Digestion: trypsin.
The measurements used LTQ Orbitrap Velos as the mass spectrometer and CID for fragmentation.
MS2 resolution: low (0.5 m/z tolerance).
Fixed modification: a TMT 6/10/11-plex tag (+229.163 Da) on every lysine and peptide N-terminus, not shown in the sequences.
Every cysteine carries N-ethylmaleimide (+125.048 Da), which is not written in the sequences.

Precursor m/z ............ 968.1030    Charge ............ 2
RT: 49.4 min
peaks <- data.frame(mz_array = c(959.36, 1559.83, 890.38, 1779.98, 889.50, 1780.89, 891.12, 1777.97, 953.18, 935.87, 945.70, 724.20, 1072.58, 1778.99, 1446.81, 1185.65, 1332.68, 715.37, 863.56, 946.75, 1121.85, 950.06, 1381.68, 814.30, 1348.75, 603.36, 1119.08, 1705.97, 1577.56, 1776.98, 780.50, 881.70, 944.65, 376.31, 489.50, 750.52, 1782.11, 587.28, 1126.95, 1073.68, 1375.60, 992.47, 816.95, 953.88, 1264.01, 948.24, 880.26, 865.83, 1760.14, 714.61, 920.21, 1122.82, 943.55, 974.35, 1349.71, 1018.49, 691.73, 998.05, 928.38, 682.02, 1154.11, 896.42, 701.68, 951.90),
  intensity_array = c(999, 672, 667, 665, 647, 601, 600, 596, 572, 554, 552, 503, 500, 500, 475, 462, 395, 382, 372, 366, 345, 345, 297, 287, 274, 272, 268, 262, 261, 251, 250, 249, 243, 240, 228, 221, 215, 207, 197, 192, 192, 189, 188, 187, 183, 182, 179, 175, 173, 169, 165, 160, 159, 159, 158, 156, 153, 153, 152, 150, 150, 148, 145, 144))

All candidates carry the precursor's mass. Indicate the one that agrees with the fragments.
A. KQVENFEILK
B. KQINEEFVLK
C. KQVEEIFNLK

C: KQVEEIFNLK. Matching b and y ions: 13 for A, 9 for B and 19 for C.

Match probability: 0.99
Identified fragments: y_1 = 376.31, b_1 = 587.28, y_3 = 603.36, b_2 = 715.37, y_4 = 750.52, b_9++ = 780.50, y_5 = 863.56, b_4 = 943.55, prec-H2O++ = 959.36, y_6 = 992.47, b_5 = 1072.58, b_5 isotope = 1073.68, b_6 = 1185.65, b_7 = 1332.68, y_9 = 1348.75, y_9 isotope = 1349.71, b_8 = 1446.81, b_9 = 1559.83